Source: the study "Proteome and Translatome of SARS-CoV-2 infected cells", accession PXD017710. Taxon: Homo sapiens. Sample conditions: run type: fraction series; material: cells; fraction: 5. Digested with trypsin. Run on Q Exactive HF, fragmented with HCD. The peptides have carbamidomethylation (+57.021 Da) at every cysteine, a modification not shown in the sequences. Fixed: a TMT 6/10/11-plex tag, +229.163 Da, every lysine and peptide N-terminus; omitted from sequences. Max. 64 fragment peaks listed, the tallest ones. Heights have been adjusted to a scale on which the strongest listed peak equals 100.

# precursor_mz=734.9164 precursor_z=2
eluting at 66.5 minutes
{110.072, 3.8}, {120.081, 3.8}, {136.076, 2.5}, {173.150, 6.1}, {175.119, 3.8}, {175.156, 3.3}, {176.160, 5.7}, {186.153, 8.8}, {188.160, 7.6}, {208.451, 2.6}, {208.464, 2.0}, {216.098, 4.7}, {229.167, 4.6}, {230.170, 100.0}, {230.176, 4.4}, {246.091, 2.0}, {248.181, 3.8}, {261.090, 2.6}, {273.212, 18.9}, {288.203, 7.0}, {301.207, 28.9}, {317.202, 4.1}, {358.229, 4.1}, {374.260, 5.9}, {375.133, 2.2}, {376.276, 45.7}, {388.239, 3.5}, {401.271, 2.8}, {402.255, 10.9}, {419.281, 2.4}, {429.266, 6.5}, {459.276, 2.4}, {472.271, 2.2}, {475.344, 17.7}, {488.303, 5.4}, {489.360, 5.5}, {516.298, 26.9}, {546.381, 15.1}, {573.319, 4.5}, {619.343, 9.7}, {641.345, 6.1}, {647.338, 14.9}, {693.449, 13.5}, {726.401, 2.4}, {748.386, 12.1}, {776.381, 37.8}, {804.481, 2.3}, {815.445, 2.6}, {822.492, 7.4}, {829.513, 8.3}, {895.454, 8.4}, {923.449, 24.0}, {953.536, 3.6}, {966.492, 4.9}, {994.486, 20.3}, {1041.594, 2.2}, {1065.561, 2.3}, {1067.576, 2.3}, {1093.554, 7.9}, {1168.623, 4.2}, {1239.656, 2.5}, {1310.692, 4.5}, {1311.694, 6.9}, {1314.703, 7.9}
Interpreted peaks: 376.276 = y1 +K, 475.344 = y2 +V, 546.381 = y3 +A, 693.449 = y4 +F, 822.492 = y5 +E, 953.536 = y6 +M, 1067.576 = y7 +N, 1168.623 = y8 +T, 301.207 = b1 +A, 402.255 = b2 +T, 516.298 = b3 +N, 647.338 = b4 +M, 776.381 = b5 +E, 923.449 = b6 +F, 994.486 = b7 +A, 1093.554 = b8 +V, 804.481 = y5-H2O, 273.212 = a1, 374.260 = a2, 488.303 = a3, 619.343 = a4, 748.386 = a5, 895.454 = a6, 966.492 = a7, 1065.561 = a8, 726.401 = prec-NH3++, 216.098 = internal TN, 246.091 = internal NM, 261.090 = internal ME, 375.133 = internal NME, 120.081 = immonium F, 230.170 = tag ion
ID: ATNMEFAVK - firm, 99%
Elemental formula: C60[13C]8H111N13[15N]2O18S
Mass error: +1.4 ppm
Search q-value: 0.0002
Taxon: Homo sapiens
Stretches of unproven order: none